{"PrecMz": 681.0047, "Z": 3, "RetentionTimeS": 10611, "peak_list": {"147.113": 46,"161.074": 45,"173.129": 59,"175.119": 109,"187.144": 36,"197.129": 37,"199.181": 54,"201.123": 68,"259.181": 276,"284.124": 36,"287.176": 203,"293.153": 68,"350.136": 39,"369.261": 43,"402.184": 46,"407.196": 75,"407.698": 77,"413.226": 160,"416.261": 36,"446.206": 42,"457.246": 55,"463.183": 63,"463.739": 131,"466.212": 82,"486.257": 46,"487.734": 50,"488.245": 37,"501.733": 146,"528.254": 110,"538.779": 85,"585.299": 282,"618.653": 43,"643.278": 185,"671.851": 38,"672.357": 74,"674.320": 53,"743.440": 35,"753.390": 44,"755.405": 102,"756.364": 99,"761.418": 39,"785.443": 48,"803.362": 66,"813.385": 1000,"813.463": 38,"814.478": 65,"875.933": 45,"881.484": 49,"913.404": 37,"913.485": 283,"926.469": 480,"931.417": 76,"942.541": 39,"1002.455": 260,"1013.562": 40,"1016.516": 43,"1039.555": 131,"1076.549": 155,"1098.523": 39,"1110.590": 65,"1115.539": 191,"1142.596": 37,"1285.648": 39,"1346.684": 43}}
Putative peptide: GMKEEVEQALIGLDDHTR (99%)
Calculated mass: 2039.9946 Da
Intensity explained: 57%
Cleavages seen: 12 of 17
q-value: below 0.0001
Protein match: tRNA (32-2'-O)-methyltransferase regulator THADA (THADA, Q9VWB9)
Position in protein: 554-571
Organism: Drosophila melanogaster
Residues the ladder does not order: G1-E4, E5-V6, H16-T17
Fragment annotation:
161.074,a2
175.119,y1
402.184,b7^2
407.196,y7^2
407.698,y7^2+i
413.226,y3
446.206,b4
463.739,y8^2
466.212,b8^2
486.257,internal KEEV
501.733,b9^2
528.254,y4
643.278,y5
674.320,b6
756.364,y6
803.362,b7
813.385,y7
913.404,b8-18
926.469,y8
931.417,b8
1002.455,b9
1039.555,y9
1098.523,b10-17
1110.590,y10
1115.539,b10
1285.648,b12

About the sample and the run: Sampled organism(s): Drosophila melanogaster. Experimental condition: strain: S2R+; material: cells; genotype: control knockdown (lacZ dsRNA). The enzyme used for digestion was trypsin. Fragment spectra were generated by HCD and measured on Q Exactive Plus.